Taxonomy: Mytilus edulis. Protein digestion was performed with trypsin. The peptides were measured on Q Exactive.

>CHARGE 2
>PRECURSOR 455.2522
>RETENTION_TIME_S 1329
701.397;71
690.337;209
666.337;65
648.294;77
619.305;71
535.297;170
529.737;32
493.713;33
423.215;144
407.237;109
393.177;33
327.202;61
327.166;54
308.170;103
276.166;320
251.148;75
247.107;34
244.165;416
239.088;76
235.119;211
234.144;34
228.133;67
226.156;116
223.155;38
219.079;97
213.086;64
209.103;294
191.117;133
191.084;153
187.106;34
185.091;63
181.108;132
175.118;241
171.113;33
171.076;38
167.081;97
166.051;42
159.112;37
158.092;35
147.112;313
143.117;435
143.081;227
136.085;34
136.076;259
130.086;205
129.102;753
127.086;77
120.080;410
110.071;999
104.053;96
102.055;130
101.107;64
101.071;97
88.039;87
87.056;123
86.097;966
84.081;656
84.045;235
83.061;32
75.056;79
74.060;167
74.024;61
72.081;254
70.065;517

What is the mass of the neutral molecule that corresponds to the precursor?
Result 908.490 Da; calc: (m/z − 1.00728) × 2.

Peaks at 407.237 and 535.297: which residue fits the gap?
Taking the difference yields 128.060, in agreement with glutamine (Q), residue mass 128.059.

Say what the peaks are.
  147.112 y1 +K
  244.165 y2 +P
  701.397 y6
  209.103 b2 +HA
  308.170 b3 +V
  407.237 b4 +V
  535.297 b5 +Q
  666.337 b6 +M
  129.102 y1-H2O
  130.086 y1-NH3
  226.156 y2-H2O
  181.108 a2
  327.202 int. VVQ
  70.065 Imm-P
  72.081 Imm-V
  84.045 Imm-Q-NH3
  84.081 Imm-K-NH3
  101.071 Imm-Q
  101.107 Imm-K
  104.053 Imm-M
  110.071 Imm-H

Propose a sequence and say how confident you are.
HAVVQMPK
Posterior probability: 99%
Other candidates: none found

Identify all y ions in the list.
y1, y2 and y6.

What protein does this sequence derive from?
PTBP1 (MEDL_2466, A0A8S3PSA8), residues 515 to 522.

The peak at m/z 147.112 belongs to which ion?
Assignment for m/z 147.112: y1, i.e. the last residue (K), charge 1+.